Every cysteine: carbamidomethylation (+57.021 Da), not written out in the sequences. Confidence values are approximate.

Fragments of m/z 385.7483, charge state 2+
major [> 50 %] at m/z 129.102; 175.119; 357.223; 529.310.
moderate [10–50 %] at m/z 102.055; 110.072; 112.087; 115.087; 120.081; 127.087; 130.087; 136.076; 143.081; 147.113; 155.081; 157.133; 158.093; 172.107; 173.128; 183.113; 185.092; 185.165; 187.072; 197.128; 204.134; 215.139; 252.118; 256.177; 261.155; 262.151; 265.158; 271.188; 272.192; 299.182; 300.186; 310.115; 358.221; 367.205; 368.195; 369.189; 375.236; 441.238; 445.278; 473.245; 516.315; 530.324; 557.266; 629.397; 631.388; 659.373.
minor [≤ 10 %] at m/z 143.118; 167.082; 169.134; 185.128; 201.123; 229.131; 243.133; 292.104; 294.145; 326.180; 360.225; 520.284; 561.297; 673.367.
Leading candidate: KIPGISR
How sure: 95%
Theoretical neutral mass: 769.4810 Da | Mass error: +1.3 ppm | Matched intensity: 22% | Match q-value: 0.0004 | Measured neutral mass: 769.482 Da
Ions assigned: 112.087 (imm R-NH3) | 158.093 (y(1)-NH3) | 175.119 (y(1)) | 262.151 (y(2)) | 265.158 (y(5)++) | 357.223 (y(3)-H2O) | 375.236 (y(3)) | 529.310 (y(5))

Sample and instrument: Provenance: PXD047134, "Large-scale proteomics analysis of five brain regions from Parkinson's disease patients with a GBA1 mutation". The specimen is from Homo sapiens. Recorded for this sample: material: brain tissue; clinical group: control. Digestion: trypsin. Instrument and fragmentation method: Q Exactive HF, HCD.